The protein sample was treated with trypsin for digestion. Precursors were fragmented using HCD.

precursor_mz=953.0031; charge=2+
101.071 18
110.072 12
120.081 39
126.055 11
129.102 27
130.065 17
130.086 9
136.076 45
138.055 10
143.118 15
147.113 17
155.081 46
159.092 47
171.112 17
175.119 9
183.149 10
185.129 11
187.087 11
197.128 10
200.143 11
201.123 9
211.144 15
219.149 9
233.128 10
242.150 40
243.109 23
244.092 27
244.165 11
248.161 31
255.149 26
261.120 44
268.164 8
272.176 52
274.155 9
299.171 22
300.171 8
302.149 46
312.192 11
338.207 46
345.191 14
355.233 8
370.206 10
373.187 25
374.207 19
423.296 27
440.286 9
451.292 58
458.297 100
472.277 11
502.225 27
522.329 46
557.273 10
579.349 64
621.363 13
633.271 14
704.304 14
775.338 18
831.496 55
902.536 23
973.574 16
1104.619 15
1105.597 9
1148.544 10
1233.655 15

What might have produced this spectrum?
WIPGFAEMAAPLYPLTK
Conf.: high

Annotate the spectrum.
- 147.113: y1+
- 248.161: y2+
- 458.297: y4+
- 621.363: y5+
- 831.496: y7+
- 902.536: y8+
- 973.574: y9+
- 1104.619: y10+
- 1233.655: y11+
- 300.171: b2+
- 129.102: y1-H2O+
- 130.086: y1-NH3+
- 440.286: y4-H2O+
- 272.176: a2+
- 268.164: internal IPG
- 302.149: internal PGF
- 312.192: internal PLT
- 373.187: internal PGFA
- 374.207: internal PLY
- 633.271: internal PGFAEM
- 120.081: imm. F
- 136.076: imm. Y
- 159.092: imm. W

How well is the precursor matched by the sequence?
Theory gives m/z 953.0026; the error is then +0.5 ppm.

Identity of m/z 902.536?
That's y8+ at m/z 902.536, in other words the last 8 residues (APLYPLTK), charge 1+.

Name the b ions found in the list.
b2.